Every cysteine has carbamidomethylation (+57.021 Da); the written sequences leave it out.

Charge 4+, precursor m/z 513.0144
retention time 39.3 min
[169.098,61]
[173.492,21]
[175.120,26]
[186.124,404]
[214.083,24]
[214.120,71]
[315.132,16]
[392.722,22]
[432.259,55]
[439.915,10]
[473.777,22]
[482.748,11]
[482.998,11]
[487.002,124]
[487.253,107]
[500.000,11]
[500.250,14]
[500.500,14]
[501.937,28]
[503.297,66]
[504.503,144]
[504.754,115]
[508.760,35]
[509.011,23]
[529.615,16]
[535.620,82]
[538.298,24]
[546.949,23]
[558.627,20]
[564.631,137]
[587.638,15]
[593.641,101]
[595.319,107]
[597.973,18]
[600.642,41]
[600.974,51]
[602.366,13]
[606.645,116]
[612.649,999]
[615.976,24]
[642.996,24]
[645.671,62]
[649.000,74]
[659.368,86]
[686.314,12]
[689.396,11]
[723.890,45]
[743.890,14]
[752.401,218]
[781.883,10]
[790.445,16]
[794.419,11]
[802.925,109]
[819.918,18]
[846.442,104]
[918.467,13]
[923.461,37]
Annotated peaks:
175.120	y1 +R
432.259	y4 +GTV
503.297	y5 +A
602.366	y6 +V
689.396	y7 +S
790.445	y8 +T
473.777	y9^2 +R
538.298	y10^2 +E
595.319	y11^2 +N
659.368	y12^2 +K
439.915	y12^3
723.890	y13^2 +E
752.401	y14^2 +G
501.937	y14^3
802.925	y15^2 +T
535.620	y15^3
846.442	y16^2 +S
564.631	y16^3
593.641	y17^3 +S
918.467	y18^2 +G
612.649	y18^3
645.671	y19^3 +V
214.120	b2 +NV
743.890	y14-NH3^2
794.419	y15-NH3^2
186.124	a2
508.760	precursor-NH3^4
509.011	precursor-NH3^4 iso1
Assignment: NVGSSTGEKNERTSVAGTVR
Match probability: 99%
Also possible: none
Calculated monoisotopic mass: 2048.0247 Da | Precursor mass error: +1.9 ppm | Bonds covered: 17 of 19 | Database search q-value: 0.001 | From protein: NAD-dependent protein deacetylase sirtuin-1 (SIRT1, Q96EB6) | Residues: 602-621 | Protein's organism: Homo sapiens | Residues the ladder does not order: G17-V19

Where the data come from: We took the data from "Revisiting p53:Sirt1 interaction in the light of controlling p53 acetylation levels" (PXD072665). The specimen is from Homo sapiens. Sample details: material: recombinant acetylated p53 with Sirt1; genotype: p53 wild type (tetrameric), acetylated by p300; treatment: Sirt1 deacetylation with NAD+; time: 0 min after Sirt1 addition; extract: ArgC digest. Fragmentation mode: HCD.